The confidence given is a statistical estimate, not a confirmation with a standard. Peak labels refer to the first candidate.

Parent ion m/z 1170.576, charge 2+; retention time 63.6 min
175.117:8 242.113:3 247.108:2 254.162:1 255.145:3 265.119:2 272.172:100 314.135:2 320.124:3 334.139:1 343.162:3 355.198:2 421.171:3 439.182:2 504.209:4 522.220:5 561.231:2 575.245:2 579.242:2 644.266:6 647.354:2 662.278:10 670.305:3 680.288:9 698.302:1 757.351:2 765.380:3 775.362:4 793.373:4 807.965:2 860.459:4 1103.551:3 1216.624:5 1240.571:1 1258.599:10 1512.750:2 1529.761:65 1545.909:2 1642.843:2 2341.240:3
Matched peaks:
- 175.117: y1 +R
- 272.172: y2 +P
- 647.354: y5 +FLD
- 860.459: y8 +GGV
- 1103.551: y10 +NE
- 1216.624: y11 +I
- 1529.761: y14 +PTD
- 765.380: y14^2+
- 1642.843: y15 +I
- 439.182: b4
- 698.302: b7 +TGT
- 254.162: y2-H2O
- 255.145: y2-NH3
- 1512.750: y14-NH3
- 320.124: b3-H2O
- 421.171: b4-H2O
- 522.220: b5-H2O
- 579.242: b6-H2O
- 680.288: b7-H2O
- 793.373: b8-H2O
- 670.305: a7
- 247.108: int YT-H2O
- 265.119: int YT
- 314.135: int PTD
- 343.162: int DIN
Putative IDs:
* SSYTTGTIPTDINEGGVFLDPR (confidence 0.90)
Molecular formula: C102H158N26O37
Share of listed intensity explained: 82%
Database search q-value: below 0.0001
Measured neutral mass: 2339.137 Da
Order not fixed by the main ion series: S1-T4, T5-T7, P9-D11, N13-E14, G15-V17, F18-D20

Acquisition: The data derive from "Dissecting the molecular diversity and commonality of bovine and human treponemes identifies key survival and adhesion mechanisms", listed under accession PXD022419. Recorded for this sample: organism: Treponema phagedenis; material: cell pellet. Protease: trypsin. Acquisition was done on Q Exactive.